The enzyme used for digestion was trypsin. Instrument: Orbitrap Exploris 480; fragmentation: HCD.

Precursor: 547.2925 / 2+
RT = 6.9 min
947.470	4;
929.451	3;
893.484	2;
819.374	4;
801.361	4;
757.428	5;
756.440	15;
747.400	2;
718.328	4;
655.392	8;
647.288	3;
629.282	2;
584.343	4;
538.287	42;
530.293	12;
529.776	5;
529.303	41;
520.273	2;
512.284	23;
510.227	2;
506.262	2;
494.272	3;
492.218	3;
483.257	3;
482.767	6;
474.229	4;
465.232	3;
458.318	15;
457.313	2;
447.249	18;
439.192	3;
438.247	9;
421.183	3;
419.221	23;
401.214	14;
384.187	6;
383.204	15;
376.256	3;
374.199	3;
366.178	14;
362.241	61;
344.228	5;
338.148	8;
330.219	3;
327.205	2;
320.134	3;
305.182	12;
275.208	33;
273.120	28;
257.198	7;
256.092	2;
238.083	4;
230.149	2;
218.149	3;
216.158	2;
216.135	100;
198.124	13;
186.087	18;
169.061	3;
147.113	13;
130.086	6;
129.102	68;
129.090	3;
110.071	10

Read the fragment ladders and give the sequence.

The precursor ion at m/z 547.2925 carries charge 2+, so its neutral mass is 1092.570 Da.

y series | from C-terminus | start H2O + H+ (19.018):
y1 147.113: +128.095 = K
y2 275.208: +128.095 = K
y3 376.256: +101.048 = T
y5 584.343: +208.087 = perhaps A + H (order unknown)
y6 655.392: +71.049 = A
y7 756.440: +101.048 = T
y8 893.484: +137.044 = H
What is left from the last y ion to MH+: 200.09 = perhaps A + E (order unknown)

b series, read from the N-terminus, starting from a proton (1.007):
b(n) 338.148: +337.141 = a gap, not read here
b(n) 439.192: +101.044 = T
b(n) 510.227: +71.035 = A
b(n) 647.288: +137.061 = H
b(n) 718.328: +71.040 = A
b(n) 819.374: +101.046 = T
b(n) 947.470: +128.096 = K
From the final b ion to the full peptide (MH+, water subtracted): 128.10 = K

Partial sequence: <gap 200.09>HTAHATKK.

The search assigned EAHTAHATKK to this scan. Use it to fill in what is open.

200.09: EA, 200.080 by calculation
Whole peptide: calculated 1092.568 Da, measured 1092.570.

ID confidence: 99%
Marked peaks: 110.071 = immonium H | 129.102 = y1-H2O | 130.086 = y1-NH3 | 147.113 = y1 | 257.198 = y2-H2O | 275.208 = y2 | 320.134 = b3-H2O | 338.148 = b3 | 376.256 = y3 | 421.183 = b4-H2O | 438.247 = y8-H2O^2+ | 439.192 = b4 | 447.249 = y8^2+ | 465.232 = b9-H2O^2+ | 474.229 = b9^2+ | 482.767 = y9^2+ | 492.218 = b5-H2O | 510.227 = b5 | 538.287 = prec-H2O^2+ | 584.343 = y5 | 629.282 = b6-H2O | 647.288 = b6 | 655.392 = y6 | 718.328 = b7 | 756.440 = y7 | 801.361 = b8-H2O | 819.374 = b8 | 893.484 = y8 | 929.451 = b9-H2O | 947.470 = b9